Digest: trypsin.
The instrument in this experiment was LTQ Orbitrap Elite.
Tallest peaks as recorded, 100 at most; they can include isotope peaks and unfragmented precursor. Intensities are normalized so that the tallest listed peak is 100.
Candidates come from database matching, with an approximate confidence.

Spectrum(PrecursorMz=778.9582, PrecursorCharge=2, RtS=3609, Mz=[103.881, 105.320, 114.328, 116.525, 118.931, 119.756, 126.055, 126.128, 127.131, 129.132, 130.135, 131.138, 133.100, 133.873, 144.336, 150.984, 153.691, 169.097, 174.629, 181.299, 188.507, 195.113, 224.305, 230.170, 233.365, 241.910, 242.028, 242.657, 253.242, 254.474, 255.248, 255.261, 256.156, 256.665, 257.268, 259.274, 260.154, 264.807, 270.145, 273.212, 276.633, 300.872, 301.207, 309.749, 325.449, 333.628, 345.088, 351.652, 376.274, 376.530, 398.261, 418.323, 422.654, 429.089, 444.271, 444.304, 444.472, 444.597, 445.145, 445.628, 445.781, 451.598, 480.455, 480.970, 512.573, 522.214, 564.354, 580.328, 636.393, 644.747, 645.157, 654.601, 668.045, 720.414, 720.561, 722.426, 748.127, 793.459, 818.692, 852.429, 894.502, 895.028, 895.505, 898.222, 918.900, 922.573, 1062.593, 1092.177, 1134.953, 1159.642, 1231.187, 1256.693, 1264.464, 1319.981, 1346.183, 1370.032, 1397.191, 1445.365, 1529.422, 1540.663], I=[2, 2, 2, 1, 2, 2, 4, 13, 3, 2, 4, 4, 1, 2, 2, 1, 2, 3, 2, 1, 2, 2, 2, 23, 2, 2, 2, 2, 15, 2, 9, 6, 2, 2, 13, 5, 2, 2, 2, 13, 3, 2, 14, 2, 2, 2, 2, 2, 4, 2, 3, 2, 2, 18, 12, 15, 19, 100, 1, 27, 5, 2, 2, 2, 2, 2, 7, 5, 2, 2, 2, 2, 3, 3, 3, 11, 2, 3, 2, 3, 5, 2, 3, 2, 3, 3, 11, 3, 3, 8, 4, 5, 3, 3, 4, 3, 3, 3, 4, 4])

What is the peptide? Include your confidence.
(tmt)-APPPATASASTK(tmt)
Conf.: 0.99

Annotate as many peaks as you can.
reporter (126.128), reporter (127.131), reporter (129.132), reporter (130.135), reporter (131.138), intact tag (230.170), a1 (273.212), b1 (301.207), y1 (376.274), b2 (398.261), y3 (564.354), y10(2+) (580.328), y5 (722.426), y6 (793.459), y7 (894.502), y7+i (895.505), y9 (1062.593), y10 (1159.642), y11 (1256.693)

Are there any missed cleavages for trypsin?
Zero missed sites.

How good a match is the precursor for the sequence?
The deviation from the calculated m/z of 778.9561 is +2.8 ppm.